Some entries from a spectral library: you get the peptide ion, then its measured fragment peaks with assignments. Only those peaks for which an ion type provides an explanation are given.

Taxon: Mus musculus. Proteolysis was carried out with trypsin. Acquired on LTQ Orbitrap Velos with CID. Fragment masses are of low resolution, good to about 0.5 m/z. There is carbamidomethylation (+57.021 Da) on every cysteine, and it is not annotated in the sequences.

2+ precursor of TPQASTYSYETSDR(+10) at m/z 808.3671
300.3 96 y2
370.3 106 a4 or y3-NH3
387.2 127 y3
398.3 324 b4
468.4 123 b5-NH3
488.3 429 y4
617.3 344 y5
731.5 143 b7-H2O
758.2 425 y13^2
780.4 450 y6
781.5 104 y6 isotope
867.6 713 y7
868.5 321 y7 isotope
981.6 108 b9-H2O
1030.6 999 y8
1110.6 102 b10-H2O
1131.6 610 y9
1132.5 130 y9 isotope
1218.5 771 y10
1219.5 624 y10 isotope
1289.5 577 y11
1290.5 224 y11 isotope
1417.8 162 y12
Probability correct: 0.99

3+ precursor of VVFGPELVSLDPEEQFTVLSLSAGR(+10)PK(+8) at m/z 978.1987
633.4 27 y6
742.5 60 b7
743.6 23 b7 isotope
833.7 26 y8
841.7 72 b8
842.6 22 b8 isotope
889.0 374 y16^2
912.5 202 y25^3
946.8 580 y9 or y17^2
1003.3 193 y18^2
1037.6 27 y19-H2O^2
1041.8 40 b10
1042.7 28 b10 isotope
1046.8 999 y19^2
1087.5 21 y20-H2O^2
1096.3 616 y20^2
1152.8 144 y21^2
1156.7 34 b11
1157.8 25 b11 isotope
1265.9 254 y23^2
1294.1 84 y24^2 or y12
1367.9 110 y25^2
1777.1 22 y16
1778.1 11 y16 isotope
Probability correct: 0.99

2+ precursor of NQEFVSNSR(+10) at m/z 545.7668
167.2 75 y1-H2O
225.2 112 b2-H2O
226.1 272 b2-NH3
243.2 380 b2
272.3 83 y2
355.3 88 b3-NH3
372.2 271 b3
386.3 96 y3
456.3 74 y4-NH3
473.2 928 y4
474.1 160 y4 isotope
501.2 137 b4-H2O
502.2 178 b4-NH3
503.4 68 b4-NH3 isotope
572.3 744 y5
573.4 195 y5 isotope
600.3 70 b5-H2O
601.3 166 b5-NH3
719.5 957 y6
720.5 246 y6 isotope
848.5 999 y7
849.5 329 y7 isotope
Probability correct: 0.99

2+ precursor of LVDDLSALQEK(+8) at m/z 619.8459
185.2 146 a2
213.2 123 b2
284.2 95 y2
328.4 83 b3
412.3 111 y3
443.2 60 b4
508.4 54 y4-NH3
525.4 511 y4
526.3 90 y4 isotope
556.4 328 b5
557.5 57 b5 isotope
596.4 177 y5
683.5 637 y6
684.6 113 y6 isotope
796.6 143 y7
827.6 53 b8
911.7 109 y8
955.7 104 b9
1026.6 999 y9
1027.6 299 y9 isotope
1084.7 62 b10
1125.7 45 y10
Probability correct: 0.99